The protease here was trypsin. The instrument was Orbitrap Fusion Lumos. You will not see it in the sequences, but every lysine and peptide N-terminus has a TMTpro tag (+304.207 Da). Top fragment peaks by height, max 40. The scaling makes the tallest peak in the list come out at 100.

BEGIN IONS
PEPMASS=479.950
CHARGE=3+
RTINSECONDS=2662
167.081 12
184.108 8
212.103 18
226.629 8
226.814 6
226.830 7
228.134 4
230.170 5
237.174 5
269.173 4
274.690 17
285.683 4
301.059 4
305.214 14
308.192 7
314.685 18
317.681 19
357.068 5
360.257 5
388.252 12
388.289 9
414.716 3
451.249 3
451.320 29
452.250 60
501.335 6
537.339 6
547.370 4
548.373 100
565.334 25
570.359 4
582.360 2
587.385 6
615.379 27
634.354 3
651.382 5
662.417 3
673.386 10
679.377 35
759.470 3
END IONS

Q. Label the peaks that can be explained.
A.
451.320  y1
548.373  y2
274.690  y2^2
662.417  y3
759.470  y4
452.250  b1
565.334  b2
679.377  b3
501.335  b2-CH4SO
615.379  b3-CH4SO
537.339  a2
651.382  a3
184.108  NP-CO internal
212.103  NP internal
228.134  IN internal
305.214  tag ion

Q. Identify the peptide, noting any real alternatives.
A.
* M(ox)INPNPK (prob. 0.99)

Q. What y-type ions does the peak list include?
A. y1, y2, y3 and y4.

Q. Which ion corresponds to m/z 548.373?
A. m/z 548.373 represents y2, namely the last 2 residues (PK), charge 1+.